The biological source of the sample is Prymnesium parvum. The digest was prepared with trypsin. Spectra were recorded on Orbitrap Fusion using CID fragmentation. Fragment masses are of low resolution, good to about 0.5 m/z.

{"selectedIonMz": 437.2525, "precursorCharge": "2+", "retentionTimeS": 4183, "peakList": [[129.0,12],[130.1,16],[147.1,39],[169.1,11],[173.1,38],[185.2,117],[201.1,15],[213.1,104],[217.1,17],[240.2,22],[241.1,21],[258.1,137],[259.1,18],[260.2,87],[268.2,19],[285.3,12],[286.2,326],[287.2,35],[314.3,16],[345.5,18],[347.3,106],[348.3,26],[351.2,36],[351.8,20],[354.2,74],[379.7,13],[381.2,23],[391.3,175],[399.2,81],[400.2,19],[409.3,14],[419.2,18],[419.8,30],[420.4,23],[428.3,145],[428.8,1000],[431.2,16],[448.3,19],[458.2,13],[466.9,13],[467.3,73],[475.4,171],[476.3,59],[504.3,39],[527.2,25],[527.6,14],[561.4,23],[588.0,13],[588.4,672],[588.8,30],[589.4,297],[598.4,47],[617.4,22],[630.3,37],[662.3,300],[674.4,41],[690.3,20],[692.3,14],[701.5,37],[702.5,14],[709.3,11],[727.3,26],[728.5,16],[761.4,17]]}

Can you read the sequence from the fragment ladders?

The precursor has m/z 437.2525 and charge 2+, which gives a neutral mass of 872.490 Da.

The y series is read from the C-terminus and starts from water plus a proton (19.018):
y1 147.1: +128.1 = K/Q
y2 260.2: +113.1 = L/I
y3 347.3: +87.1 = S
y4 475.4: +128.1 = K/Q
y5 588.4: +113.0 = L/I
y6 701.5: +113.1 = L/I
Step from the last y ion to MH+: 172.0 = maybe A + T, or D + G; order not shown

From the N-terminus, the b series, with one proton (1.007) as its origin:
b2 173.1: +172.1 = maybe A + T, or D + G; order not shown
b3 286.2: +113.1 = L/I
b4 399.2: +113.0 = L/I
b5 527.2: +128.0 = K/Q
b7 727.3: +200.1 = maybe A + E, or L/I + S, or T + V; order not shown
Going from the last b ion to the whole peptide (MH+ minus water): 128.2 = K/Q

That gives [172.1]LL(K/Q)SL(K/Q); these steps do not settle the rest. Each L may be isoleucine.

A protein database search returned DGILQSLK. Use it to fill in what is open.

172.1: DG, 172.048 by calculation
Total: 872.497 Da calculated, 872.490 Da from the precursor.

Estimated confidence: firm
Matched peaks:
  588.4 y5
  286.2 b3
  475.4 y4
  428.3 p-H2O^2
  258.1 a3
  347.3 y3
  260.2 y2
  399.2 b4
  476.3 y4 isotope
  147.1 y1
  173.1 b2
  701.5 y6
  351.2 y6^2
  727.3 b7
  527.2 b5
  381.2 b4-H2O
  400.2 b4 isotope
  728.5 b7 isotope
  702.5 y6 isotope